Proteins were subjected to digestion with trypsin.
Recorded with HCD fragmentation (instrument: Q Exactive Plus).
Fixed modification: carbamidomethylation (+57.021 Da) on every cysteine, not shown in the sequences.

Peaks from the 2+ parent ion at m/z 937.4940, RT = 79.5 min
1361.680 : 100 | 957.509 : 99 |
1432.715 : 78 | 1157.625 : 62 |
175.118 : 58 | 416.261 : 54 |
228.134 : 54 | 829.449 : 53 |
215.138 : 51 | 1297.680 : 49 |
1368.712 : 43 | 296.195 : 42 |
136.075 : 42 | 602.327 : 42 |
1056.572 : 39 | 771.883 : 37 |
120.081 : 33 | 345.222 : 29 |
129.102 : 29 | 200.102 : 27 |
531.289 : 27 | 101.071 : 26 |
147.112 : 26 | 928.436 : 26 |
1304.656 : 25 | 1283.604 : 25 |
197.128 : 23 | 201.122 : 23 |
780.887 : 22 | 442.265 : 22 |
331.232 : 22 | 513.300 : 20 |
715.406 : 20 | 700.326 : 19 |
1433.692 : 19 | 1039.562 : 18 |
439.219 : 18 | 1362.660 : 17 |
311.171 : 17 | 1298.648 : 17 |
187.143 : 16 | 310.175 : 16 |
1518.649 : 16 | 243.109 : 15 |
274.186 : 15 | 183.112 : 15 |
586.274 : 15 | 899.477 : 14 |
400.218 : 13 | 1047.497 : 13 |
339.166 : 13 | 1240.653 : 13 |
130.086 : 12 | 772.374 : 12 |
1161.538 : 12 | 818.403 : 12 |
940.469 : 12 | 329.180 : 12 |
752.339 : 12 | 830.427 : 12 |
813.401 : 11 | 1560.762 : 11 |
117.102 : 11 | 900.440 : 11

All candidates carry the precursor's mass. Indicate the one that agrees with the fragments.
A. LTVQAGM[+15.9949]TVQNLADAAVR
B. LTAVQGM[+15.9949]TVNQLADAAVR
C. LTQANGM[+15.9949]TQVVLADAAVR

(A)
b and y ion matches: 21 for A, 16 for B and 9 for C.

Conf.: 0.99
Fragment assignments: 101.071 is immonium Q, 175.118 is y_1, 183.112 is int TV-H2O, 187.143 is a_2, 197.128 is b_2-H2O, 200.102 is int QA, 201.122 is int TV, 215.138 is b_2, 228.134 is int VQ, 243.109 is int QN, 274.186 is y_2, 296.195 is b_3-H2O, 311.171 is int TVQ-H2O, 329.180 is int TVQ, 345.222 is y_3, 400.218 is int TVQA, 416.261 is y_4, 442.265 is b_4, 513.300 is b_5, 531.289 is y_5, 602.327 is y_6, 700.326 is b_7-NH3, 715.406 is y_7, 771.883 is y_15-H2O^2, 772.374 is y_15-NH3^2, 780.887 is y_15^2, 818.403 is b_8, 829.449 is y_8, 830.427 is y_16^2, 900.440 is b_9-NH3, 940.469 is y_9-NH3, 957.509 is y_9, 1056.572 is y_10, 1157.625 is y_11, 1240.653 is y_12-CH4SO, 1297.680 is y_13-CH4SO, 1304.656 is y_12, 1361.680 is y_13, 1368.712 is y_14-CH4SO, 1432.715 is y_14, 1560.762 is y_15